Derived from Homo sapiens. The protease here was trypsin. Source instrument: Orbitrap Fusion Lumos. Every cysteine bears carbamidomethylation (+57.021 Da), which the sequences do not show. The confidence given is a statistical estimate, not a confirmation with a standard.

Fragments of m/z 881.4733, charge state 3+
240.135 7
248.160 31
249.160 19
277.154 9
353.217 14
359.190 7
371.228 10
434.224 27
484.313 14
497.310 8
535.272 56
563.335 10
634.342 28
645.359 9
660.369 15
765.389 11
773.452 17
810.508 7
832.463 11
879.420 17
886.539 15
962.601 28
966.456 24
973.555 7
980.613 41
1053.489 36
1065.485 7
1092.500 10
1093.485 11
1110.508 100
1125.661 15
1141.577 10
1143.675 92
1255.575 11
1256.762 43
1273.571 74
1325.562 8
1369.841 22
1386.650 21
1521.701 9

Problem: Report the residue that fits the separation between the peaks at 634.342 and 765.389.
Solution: The spacing comes out at 131.047. That corresponds to methionine (M), residue mass 131.040.

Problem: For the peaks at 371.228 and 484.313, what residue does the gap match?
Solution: The gap comes to 113.085. The residue that fits is leucine or isoleucine (L/I), residue mass 113.084.

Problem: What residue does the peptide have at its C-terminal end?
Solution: Lysine (K)

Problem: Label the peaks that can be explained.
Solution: 248.160 = y2 +TK; 434.224 = y4 +GE; 535.272 = y5 +T; 634.342 = y6 +V; 765.389 = y7 +M; 879.420 = y8 +N; 966.456 = y9 +S; 1053.489 = y10 +S; 1110.508 = y11 +G; 1273.571 = y12 +Y; 1386.650 = y13 +L; 371.228 = b4; 484.313 = b5 +L; 980.613 = b10; 1143.675 = b11 +Y; 1256.762 = b12 +I; 1369.841 = b13 +L; 359.190 = y3-H2O; 1092.500 = y11-H2O; 1093.485 = y11-NH3; 1255.575 = y12-H2O; 240.135 = b3-H2O; 353.217 = b4-H2O; 962.601 = b10-H2O; 1125.661 = b11-H2O; 563.335 = b11-H2O++; 249.160 = internal YI-CO; 277.154 = internal YI; 645.359 = internal PLGTYI

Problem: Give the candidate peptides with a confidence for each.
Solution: GLSLLKPLGTYILYGSSNMVTGETK, 99%